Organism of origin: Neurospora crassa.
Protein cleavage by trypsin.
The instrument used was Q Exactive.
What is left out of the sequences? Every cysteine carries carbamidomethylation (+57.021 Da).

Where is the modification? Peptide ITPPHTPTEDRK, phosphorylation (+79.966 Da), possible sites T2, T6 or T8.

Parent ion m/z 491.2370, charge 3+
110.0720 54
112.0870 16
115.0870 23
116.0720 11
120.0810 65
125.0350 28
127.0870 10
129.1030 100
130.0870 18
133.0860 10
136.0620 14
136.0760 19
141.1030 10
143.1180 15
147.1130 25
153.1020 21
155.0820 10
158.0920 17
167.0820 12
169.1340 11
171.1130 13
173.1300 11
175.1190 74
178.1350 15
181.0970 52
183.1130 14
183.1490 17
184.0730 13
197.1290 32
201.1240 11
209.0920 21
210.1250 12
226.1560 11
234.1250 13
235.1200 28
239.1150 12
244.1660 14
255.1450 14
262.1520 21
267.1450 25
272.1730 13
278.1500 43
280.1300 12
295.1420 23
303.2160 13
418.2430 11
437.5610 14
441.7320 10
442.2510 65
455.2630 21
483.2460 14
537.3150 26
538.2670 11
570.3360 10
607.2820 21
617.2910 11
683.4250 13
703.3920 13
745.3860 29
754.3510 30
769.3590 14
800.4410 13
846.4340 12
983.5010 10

y7 at 846.4340 and y8 at 983.5010 can be matched with the modification on T2, but not with it on T6. Putting the modification on T2 matches y6 at 745.3860, y7 at 846.4340 and y8 at 983.5010; putting it on T8 does not. IT[Phospho]PPHTPTEDRK, with T2 as the site.

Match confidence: 98%
Labelled peaks: 147.1130 (y1) | 303.2160 (y2) | 418.2430 (y3) | 745.3860 (y6) | 846.4340 (y7) | 983.5010 (y8) | 129.1030 (y1-18) | 130.0870 (y1-17) | 483.2460 (y8-18^2) | 197.1290 (b2-98) | 110.0720 (imm H) | 112.0870 (imm R-17)